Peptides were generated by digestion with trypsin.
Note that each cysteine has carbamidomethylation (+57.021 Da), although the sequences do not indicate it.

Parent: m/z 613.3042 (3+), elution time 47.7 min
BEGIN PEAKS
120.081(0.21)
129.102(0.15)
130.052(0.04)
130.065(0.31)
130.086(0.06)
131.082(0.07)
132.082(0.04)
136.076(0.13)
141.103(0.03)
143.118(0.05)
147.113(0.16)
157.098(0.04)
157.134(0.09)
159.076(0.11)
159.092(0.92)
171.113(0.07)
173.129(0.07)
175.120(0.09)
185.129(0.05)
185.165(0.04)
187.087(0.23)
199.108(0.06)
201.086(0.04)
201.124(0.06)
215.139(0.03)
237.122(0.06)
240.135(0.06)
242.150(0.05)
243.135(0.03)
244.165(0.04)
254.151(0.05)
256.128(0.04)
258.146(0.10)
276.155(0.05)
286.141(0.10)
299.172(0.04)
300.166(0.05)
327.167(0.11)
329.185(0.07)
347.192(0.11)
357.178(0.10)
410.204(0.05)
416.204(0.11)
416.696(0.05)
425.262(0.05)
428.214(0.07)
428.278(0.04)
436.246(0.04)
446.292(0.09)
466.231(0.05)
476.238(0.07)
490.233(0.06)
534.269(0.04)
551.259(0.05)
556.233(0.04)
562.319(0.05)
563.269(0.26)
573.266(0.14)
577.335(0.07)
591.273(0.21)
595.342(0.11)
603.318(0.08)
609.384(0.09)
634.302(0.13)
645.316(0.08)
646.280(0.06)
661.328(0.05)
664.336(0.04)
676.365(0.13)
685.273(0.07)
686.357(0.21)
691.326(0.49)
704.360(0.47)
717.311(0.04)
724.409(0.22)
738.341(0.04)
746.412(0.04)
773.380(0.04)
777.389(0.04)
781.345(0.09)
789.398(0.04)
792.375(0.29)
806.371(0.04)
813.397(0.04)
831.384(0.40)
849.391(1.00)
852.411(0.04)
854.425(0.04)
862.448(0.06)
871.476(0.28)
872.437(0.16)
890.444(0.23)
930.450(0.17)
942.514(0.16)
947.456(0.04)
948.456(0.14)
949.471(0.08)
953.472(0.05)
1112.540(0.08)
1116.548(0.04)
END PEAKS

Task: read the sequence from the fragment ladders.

The precursor ion at m/z 613.3042 carries charge 3+, so its neutral mass is 1836.891 Da.

We read the y series from the C-terminus, starting from water plus a proton (19.018):
y1 147.113: +128.095 = K
y2 276.155: +129.042 = E
y3 347.192: +71.037 = A
y4 476.238: +129.046 = E
y5 563.269: +87.031 = S
y6 634.302: +71.033 = A
y7 691.326: +57.024 = G
y8 792.375: +101.049 = T
y9 849.391: +57.016 = G
y10 948.456: +99.065 = V
Last y ion to MH+: 889.44 = an unresolved gap

b series | from N-terminus | start H+ (1.007):
b2 199.108: +198.101 = a mass that would fit P + T
b3 286.141: +87.033 = S
b4 357.178: +71.037 = A
b5 428.214: +71.036 = A
b6 591.273: +163.059 = Y
b7 704.360: +113.087 = L/I
b8 890.444: +186.084 = W

The steps fix [198.101]SAAYLWVGTGASEAEK, where a mass stands for residues that they leave open. L is written for L/I.

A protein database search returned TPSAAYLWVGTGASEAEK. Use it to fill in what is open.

198.101: TP, 198.100 by calculation
Whole peptide: calculated 1836.889 Da, measured 1836.891.

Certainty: confident, 99%
Interpreted peaks:
129.102 → y1-H2O
130.086 → y1-NH3
131.082 → int(SA-CO)
136.076 → Y immonium
147.113 → y1
157.098 → int(VG)
159.076 → int(SA)
159.092 → W immonium
171.113 → a2
199.108 → b2
201.086 → int(EA)
256.128 → int(PSA)
258.146 → a3
276.155 → y2
286.141 → b3
327.167 → int(PSAA)
329.185 → y3-H2O
347.192 → y3
357.178 → b4
410.204 → b5-H2O
416.204 → y9-H2O(2+)
428.214 → b5
476.238 → y4
490.233 → int(PSAAY)
534.269 → int(AYLW)
563.269 → y5
573.266 → b6-H2O
591.273 → b6
603.318 → int(PSAAYL)
634.302 → y6
676.365 → a7
686.357 → b7-H2O
691.326 → y7
704.360 → b7
792.375 → y8
831.384 → y9-H2O
849.391 → y9
862.448 → a8
872.437 → b8-H2O
890.444 → b8
930.450 → y10-H2O
948.456 → y10
1116.548 → y11-H2O